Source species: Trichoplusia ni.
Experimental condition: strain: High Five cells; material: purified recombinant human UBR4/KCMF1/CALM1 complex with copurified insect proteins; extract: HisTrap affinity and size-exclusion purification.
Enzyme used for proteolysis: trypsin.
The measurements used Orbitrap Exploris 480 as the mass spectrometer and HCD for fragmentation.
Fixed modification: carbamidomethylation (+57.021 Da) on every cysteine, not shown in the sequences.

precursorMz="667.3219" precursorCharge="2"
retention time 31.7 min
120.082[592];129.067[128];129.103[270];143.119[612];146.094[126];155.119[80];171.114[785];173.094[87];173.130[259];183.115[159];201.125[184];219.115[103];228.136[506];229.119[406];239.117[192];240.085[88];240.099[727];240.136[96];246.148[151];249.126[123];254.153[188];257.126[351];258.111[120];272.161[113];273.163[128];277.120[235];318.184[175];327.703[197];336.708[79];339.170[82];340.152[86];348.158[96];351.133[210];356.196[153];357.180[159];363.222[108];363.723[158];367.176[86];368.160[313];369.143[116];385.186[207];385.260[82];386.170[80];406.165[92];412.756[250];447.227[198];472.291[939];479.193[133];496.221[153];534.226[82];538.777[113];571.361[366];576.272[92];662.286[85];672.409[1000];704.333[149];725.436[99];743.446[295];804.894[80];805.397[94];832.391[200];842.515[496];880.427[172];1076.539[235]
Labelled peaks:
* 120.082 = imm(F)
* 143.119 = a2
* 171.114 = b2
* 228.136 = y2-H2O
* 229.119 = y2-NH3
* 246.148 = y2
* 318.184 = b3
* 348.158 = internal AFE
* 356.196 = y3-H2O
* 357.180 = y3-NH3
* 368.160 = internal EQQ-H2O
* 385.186 = internal QQQ
* 386.170 = internal EQQ
* 406.165 = internal FEE
* 447.227 = b4
* 534.226 = internal FEEQ
* 576.272 = b5
* 704.333 = b6
* 832.391 = b7
Candidates, best first:
- VAFEEQQQQQV (high)
Theoretical neutral mass: 1332.6310 Da; Error: -1.3 ppm; Share of listed intensity explained: 35%; From protein: Lon protease homolog, mitochondrial (LOC113493795, A0A7E5VH18); Location: 947-957; Measured neutral mass: 1332.629 Da